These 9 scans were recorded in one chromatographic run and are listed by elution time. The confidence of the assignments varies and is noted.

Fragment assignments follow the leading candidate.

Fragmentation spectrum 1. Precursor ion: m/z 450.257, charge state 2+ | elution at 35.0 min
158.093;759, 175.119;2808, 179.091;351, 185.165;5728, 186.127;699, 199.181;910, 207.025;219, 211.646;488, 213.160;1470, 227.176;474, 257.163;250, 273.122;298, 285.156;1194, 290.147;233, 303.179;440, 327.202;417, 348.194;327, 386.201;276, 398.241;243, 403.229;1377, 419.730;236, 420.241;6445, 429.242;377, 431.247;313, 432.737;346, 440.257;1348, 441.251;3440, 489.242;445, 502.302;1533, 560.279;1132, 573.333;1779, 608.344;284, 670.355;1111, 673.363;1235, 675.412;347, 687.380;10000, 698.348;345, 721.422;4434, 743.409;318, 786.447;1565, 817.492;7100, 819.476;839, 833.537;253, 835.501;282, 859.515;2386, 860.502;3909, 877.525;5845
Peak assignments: nothing assigned
Top hit: no peptide assigned
Precursor neutral mass: 898.499 Da
Some peaks fit a peptide that may have been co-isolated: LLIAADGAR [z=2] - 175.119 y1, 227.176 b2, 303.179 y3, 489.242 y5, 560.279 y6, 673.363 y7, 786.447 y8

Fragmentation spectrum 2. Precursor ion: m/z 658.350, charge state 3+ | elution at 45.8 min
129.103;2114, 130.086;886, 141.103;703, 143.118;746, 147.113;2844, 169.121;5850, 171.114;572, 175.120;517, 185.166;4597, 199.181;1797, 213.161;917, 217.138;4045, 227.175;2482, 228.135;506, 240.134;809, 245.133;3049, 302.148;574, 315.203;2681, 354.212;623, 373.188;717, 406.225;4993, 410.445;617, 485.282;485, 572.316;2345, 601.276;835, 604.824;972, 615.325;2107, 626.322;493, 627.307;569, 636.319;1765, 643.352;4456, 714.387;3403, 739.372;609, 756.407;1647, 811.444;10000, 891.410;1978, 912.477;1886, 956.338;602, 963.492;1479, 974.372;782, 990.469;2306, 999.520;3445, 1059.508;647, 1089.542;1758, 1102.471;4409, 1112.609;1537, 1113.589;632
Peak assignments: nothing assigned
Top hit: no peptide assigned
Precursor neutral mass: 1972.028 Da

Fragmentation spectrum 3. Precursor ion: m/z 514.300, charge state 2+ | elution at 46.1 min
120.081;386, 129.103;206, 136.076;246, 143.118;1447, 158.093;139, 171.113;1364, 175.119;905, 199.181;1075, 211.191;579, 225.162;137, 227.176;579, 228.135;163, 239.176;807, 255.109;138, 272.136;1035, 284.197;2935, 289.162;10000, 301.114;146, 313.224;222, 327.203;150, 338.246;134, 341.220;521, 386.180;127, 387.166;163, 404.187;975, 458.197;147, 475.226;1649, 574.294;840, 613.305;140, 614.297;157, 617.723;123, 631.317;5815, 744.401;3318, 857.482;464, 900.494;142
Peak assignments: 744.401 y7, 284.197 b3, 143.118 a2, 171.113 b2, 175.119 y1, 341.220 int. LQV, 857.482 y8, 228.135 int. GGL, 158.093 y1-NH3
Top hit: VALQVDGGLR (confidence 45%) or something else (confidence 55%)
Precursor neutral mass: 1026.585 Da

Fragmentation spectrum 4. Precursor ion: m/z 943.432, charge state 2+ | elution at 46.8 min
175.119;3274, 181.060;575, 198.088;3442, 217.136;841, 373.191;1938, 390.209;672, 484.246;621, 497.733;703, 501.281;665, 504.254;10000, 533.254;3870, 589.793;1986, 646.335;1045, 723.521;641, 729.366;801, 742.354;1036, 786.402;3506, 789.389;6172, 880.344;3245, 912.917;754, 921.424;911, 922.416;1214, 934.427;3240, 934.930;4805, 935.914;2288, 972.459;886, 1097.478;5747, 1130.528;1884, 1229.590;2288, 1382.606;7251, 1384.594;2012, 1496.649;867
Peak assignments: nothing assigned
Top hit: not identified
Precursor neutral mass: 1884.849 Da

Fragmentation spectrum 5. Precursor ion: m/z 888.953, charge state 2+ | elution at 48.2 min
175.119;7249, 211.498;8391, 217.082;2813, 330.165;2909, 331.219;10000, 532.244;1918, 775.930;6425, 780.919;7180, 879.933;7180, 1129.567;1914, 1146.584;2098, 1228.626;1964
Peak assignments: 331.219 y2, 175.119 y1, 780.919 y15(2+), 879.933 precursor-H2O(2+), 330.165 b3, 217.082 b2, 1146.584 y11, 1228.626 y12-NH3, 532.244 b5, 1129.567 y11-NH3
Top hit: SEIMAVATGATEIGDRR (confidence 90%)
Monoisotopic mass: 1775.8836 Da
From protein: UDP-N-acetylmuramoyl-L-alanyl-D-glutamate--2,6-diaminopimelate ligase (murE, Q57C73)
Precursor neutral mass: 1775.891 Da

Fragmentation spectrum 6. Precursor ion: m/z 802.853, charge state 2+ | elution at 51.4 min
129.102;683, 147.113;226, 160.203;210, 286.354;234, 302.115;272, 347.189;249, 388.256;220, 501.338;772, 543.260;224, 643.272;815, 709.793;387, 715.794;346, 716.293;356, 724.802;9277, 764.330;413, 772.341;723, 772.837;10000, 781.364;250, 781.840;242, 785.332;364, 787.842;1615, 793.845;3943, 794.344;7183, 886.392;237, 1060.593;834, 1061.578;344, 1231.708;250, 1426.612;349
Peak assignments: nothing assigned
Top hit: unidentified
Precursor neutral mass: 1603.691 Da

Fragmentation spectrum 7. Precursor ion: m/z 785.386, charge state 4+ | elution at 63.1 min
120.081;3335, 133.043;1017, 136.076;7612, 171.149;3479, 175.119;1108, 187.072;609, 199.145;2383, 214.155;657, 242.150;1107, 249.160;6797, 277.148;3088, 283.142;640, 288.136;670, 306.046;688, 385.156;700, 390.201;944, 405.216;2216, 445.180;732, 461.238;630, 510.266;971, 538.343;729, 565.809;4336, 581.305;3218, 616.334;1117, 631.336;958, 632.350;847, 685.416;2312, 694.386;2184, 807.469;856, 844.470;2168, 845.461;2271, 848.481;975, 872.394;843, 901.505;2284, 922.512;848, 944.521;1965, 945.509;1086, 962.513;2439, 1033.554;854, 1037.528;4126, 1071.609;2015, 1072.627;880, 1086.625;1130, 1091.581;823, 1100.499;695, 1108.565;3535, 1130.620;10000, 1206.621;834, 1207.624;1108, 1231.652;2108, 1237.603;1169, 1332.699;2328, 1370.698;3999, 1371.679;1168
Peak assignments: nothing assigned
Top hit: no reliable match
Precursor neutral mass: 3137.515 Da

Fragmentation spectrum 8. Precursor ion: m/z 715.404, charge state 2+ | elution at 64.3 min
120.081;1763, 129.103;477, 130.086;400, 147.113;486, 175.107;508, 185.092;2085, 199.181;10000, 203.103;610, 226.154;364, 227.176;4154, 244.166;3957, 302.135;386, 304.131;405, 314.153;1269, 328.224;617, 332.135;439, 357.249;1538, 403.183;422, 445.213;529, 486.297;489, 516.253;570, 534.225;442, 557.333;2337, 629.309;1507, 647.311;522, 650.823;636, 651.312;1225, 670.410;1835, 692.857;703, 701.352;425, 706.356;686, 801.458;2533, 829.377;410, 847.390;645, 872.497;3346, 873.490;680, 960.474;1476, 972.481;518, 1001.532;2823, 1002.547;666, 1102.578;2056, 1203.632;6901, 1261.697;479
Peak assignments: nothing assigned
Top hit: not identified
Precursor neutral mass: 1428.793 Da

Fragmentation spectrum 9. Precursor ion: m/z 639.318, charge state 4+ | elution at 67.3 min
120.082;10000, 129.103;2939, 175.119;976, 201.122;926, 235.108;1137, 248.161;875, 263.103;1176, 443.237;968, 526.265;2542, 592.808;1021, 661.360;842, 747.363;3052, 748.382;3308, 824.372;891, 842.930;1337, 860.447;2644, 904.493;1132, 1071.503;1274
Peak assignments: 120.082 immonium F, 747.363 b6, 129.103 y1-H2O, 860.447 b7, 1071.503 y10, 263.103 int. FD, 235.108 int. FD-CO, 248.161 y2
Top hit: IKENFDIFDFTLNGTDHDAITK (confidence 60%) or something else (confidence 40%)
Precursor neutral mass: 2553.243 Da

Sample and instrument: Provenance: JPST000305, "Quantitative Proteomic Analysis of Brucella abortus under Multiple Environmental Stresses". The sample was prepared from Brucella abortus. Conditions of this sample: strain: 104-M; material: cells. Digestion protease: trypsin. Spectra from Q Exactive.